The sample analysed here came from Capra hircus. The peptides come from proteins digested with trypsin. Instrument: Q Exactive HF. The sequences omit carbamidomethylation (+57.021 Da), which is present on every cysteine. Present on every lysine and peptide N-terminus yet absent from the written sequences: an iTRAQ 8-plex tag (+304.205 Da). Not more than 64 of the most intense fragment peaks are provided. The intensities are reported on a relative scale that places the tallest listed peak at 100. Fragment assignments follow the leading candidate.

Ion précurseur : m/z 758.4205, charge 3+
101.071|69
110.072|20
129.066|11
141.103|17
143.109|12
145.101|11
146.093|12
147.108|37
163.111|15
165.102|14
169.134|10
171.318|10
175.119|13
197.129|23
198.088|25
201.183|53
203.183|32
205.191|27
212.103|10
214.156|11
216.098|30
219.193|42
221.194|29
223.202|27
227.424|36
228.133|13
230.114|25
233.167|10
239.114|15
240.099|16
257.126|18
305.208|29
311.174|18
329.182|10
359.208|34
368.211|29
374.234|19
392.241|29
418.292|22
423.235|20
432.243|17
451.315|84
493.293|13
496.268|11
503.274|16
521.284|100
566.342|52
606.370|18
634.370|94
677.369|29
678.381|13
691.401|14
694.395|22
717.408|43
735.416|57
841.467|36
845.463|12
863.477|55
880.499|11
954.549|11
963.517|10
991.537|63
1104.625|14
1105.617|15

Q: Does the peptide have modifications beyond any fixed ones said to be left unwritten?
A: None.

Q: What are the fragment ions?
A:
y1 +K 451.315
y2 +D 566.342
y3 +Q 694.395
y4 +F 841.467
y5 +L 954.549
b1 +S 392.241
b2 +E 521.284
b3 +L 634.370
b4 +T 735.416
b5 +Q 863.477
b6 +Q 991.537
b7 +L 1104.625
y3-NH3 677.369
b2-H2O 503.274
b4-H2O 717.408
b5-H2O 845.463
a2 493.293
a3 606.370
int(NT-H2O) 198.088
int(TQ-H2O) 212.103
int(NT) 216.098
int(LN) 228.133
int(TQ) 230.114
int(LNT) 329.182
immonium Q 101.071
tag ion 305.208

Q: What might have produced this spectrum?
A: {"SELTQQLNTLFQDK": "firm"}

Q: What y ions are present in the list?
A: y1, y2, y3, y4 and y5.

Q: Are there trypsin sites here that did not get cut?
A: None.

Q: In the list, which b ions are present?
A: b1, b2, b3, b4, b5, b6 and b7.